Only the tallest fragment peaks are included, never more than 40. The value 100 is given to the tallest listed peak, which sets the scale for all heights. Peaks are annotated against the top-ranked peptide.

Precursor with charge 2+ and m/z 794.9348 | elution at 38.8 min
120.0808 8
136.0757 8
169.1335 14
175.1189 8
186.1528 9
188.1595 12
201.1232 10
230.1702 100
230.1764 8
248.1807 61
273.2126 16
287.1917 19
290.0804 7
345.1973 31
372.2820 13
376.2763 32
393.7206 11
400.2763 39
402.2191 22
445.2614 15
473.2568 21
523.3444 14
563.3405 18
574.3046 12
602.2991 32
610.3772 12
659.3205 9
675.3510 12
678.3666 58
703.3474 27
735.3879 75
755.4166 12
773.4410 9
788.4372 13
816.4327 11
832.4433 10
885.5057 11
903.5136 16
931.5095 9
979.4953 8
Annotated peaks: 376.2763 y1, 523.3444 y2, 610.3772 y3, 773.4410 y4, 345.1973 b1, 402.2191 b2, 473.2568 b3, 602.2991 b4, 703.3474 b5, 816.4327 b6, 979.4953 b7, 445.2614 a3, 574.3046 a4, 675.3510 a5, 788.4372 a6, 120.0808 immonium F, 136.0757 immonium Y, 230.1702 whole tag
Peptide: (tmt)-DGAETLYSFK(tmt) (secure, 99%)
Chemical formula: C67[13C]8H115N13[15N]2O22 | Calculated monoisotopic mass: 1587.8550 Da | Precursor mass error: +0.0 ppm | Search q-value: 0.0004 | Precursor neutral mass: 1587.855 Da | Order not shown by the fragments: none

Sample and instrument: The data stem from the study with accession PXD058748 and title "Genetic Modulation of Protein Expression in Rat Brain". The analysed material came from Rattus norvegicus. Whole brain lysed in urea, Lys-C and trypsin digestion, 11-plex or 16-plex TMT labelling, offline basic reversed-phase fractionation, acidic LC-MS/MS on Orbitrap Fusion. Sample details: material: whole brain. The sample was digested using trypsin. Instrument: Orbitrap Fusion; fragmentation: HCD.